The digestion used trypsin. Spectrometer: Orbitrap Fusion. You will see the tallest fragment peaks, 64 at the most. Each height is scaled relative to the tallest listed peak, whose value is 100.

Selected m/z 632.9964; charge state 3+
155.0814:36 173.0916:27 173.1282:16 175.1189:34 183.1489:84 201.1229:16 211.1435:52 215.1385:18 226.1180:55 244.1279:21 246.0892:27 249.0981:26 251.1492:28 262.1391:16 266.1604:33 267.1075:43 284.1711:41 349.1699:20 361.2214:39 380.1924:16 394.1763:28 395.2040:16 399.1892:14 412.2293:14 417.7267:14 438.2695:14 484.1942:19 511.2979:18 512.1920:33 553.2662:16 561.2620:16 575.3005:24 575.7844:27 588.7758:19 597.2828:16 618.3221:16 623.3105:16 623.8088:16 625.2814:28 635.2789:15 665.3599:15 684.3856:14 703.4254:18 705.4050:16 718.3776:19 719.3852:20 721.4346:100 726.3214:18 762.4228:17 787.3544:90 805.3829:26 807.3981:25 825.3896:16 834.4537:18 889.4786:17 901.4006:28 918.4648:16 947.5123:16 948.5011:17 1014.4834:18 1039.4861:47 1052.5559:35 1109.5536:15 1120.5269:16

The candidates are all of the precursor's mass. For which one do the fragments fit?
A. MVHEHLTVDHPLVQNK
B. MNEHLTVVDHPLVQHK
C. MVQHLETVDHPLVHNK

(B)

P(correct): 99%
Fragment assignments: 284.1711 is y2+ | 412.2293 is y3+ | 511.2979 is y4+ | 721.4346 is y6+ | 361.2214 is y6++ | 246.0892 is b2+ | 512.1920 is b4+ | 625.2814 is b5+ | 726.3214 is b6+ | 825.3896 is b7+ | 1039.4861 is b9+ | 588.7758 is b10++ | 266.1604 is y2-H2O+ | 395.2040 is y3-NH3+ | 684.3856 is y12-H2O++ | 484.1942 is a4+ | 597.2828 is a5+ | 380.1924 is internal-EHL | 438.2695 is internal-PLVQ
Likely co-fragmented peptide: ATAAPATETALNPEEQER [z=3] - 173.0916 is b2+ | 175.1189 is y1+ | 244.1279 is b3+ | 561.2620 is y4+ | 787.3544 is y6+ | 901.4006 is y7+ | 1014.4834 is y8+